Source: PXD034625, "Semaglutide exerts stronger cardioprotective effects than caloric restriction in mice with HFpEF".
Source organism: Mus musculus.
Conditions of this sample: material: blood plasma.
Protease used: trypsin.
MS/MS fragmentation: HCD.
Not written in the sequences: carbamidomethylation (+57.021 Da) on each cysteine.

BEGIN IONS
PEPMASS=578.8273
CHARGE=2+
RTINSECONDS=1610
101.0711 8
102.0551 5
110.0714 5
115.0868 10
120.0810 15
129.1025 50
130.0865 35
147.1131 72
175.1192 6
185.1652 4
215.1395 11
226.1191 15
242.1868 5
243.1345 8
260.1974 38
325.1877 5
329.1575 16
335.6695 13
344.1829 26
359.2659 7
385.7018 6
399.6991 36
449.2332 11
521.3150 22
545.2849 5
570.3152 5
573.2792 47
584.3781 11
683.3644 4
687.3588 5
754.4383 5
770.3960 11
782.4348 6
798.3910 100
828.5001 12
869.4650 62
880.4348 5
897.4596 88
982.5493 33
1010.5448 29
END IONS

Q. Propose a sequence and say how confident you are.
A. DGRPFPQVIK
Certainty: 99%

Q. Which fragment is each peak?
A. 798.3910 = b7 | 897.4596 = b8 | 147.1131 = y1 | 869.4650 = a8 | 129.1025 = y1-H2O | 573.2792 = b5 | 260.1974 = y2 | 399.6991 = b7(2+) | 130.0865 = y1-NH3 | 982.5493 = a9 | 1010.5448 = b9 | 521.3150 = y9(2+) | 329.1575 = b3 | 226.1191 = int PQ | 120.0810 = Imm-F | 335.6695 = b6(2+) | 828.5001 = y7 | 449.2332 = b8(2+) | 584.3781 = y5 | 770.3960 = a7 | 101.0711 = Imm-Q | 359.2659 = y3 | 325.1877 = int PQV | 242.1868 = y2-H2O | 545.2849 = a5 | 880.4348 = b8-NH3 | 570.3152 = precursor-NH3(2+)